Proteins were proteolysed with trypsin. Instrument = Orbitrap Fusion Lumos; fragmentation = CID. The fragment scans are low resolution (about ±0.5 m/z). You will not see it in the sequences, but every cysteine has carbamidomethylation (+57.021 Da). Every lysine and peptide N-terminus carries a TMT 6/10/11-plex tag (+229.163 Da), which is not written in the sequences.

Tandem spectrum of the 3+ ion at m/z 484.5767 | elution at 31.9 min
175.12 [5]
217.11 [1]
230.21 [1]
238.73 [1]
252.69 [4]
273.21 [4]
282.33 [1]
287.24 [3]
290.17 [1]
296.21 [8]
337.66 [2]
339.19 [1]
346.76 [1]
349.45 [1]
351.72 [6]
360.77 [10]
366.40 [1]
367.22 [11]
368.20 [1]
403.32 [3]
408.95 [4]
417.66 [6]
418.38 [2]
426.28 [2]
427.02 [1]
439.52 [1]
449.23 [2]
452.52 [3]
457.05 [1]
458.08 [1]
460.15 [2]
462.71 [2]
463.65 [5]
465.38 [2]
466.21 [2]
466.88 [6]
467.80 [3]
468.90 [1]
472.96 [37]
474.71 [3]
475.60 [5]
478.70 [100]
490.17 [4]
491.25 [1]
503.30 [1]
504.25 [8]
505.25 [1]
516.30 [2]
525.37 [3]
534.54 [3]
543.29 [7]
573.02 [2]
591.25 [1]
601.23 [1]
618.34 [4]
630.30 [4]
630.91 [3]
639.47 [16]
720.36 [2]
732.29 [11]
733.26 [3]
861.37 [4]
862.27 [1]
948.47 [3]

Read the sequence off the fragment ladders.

Precursor m/z 484.5767, charge 3+, neutral mass 1450.708 Da.

y series, reading in from the C-terminus, initial value water plus a proton (19.018):
y1 175.12: +156.10 = R
y3 403.32: +228.20 = a gap that may be D + L/I, or E + V, or M + P, or N + N (this step gives no order)
y4 490.17: +86.85 = S
y5 618.34: +128.17 = Q
y6 732.29: +113.95 = N
y7 861.37: +129.08 = E
y8 948.47: +87.10 = S
The last y ion falls 503.25 short of MH+, which corresponds to a gap that may be C(+57.02) + N, or H + H, after taking off the terminal +229.16 (this step gives no order)

b ions, from the N-terminus, starting at a proton (1.007):
b1 367.22: +366.21 = H with the terminal +229.16
b2 504.25: +137.03 = H

These singly charged ions give only part of the sequence: HHSENQS[gap 228.20]R.

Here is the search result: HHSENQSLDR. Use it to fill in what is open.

Gap 228.20 -> LD (228.111)
Its calculated mass is 1450.712 Da, and the precursor gives 1450.708.

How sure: 0.99
Ions assigned:
175.12 y(1)
252.69 b(2)++
296.21 b(3)++
360.77 b(4)++
367.22 b(1)
368.20 b(1) isotope
403.32 y(3)
417.66 b(5)++
472.96 b(6)-H2O++
474.71 y(8)++
478.70 prec-H2O+++
490.17 y(4)
491.25 y(4) isotope
504.25 b(2)
505.25 b(2) isotope
525.37 b(7)++
543.29 y(9)++
618.34 y(5)
630.30 b(9)-H2O++
639.47 b(9)++
732.29 y(6)
733.26 y(6) isotope
861.37 y(7)
862.27 y(7) isotope
948.47 y(8)